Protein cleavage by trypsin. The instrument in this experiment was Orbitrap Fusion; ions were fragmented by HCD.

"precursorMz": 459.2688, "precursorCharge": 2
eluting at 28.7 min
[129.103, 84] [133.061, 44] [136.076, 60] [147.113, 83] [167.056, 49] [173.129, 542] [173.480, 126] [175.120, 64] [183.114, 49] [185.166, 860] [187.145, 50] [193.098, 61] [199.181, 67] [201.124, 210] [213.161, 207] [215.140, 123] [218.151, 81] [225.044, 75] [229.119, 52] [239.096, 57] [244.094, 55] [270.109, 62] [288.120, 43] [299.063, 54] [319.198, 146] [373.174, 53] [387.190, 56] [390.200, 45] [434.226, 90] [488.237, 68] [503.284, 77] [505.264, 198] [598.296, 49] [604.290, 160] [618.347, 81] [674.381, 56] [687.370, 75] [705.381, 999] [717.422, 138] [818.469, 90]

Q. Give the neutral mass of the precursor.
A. Multiplying (m/z − 1.00728) by 2 gives a neutral mass of 916.523 Da.

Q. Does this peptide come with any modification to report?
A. The answer is no.

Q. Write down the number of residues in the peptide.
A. Length: 8 residues.

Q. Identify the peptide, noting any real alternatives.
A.
1. TVTLIQDK [high, 95%]

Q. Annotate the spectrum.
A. 129.10 y1-18, 147.11 y1, 173.13 a2, 183.11 b2-18, 201.12 b2, 373.17 y3-17, 390.20 y3, 503.28 y4, 717.42 y6

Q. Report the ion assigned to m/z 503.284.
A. m/z 503.284 = y4; the last 4 residues (IQDK), charge 1+.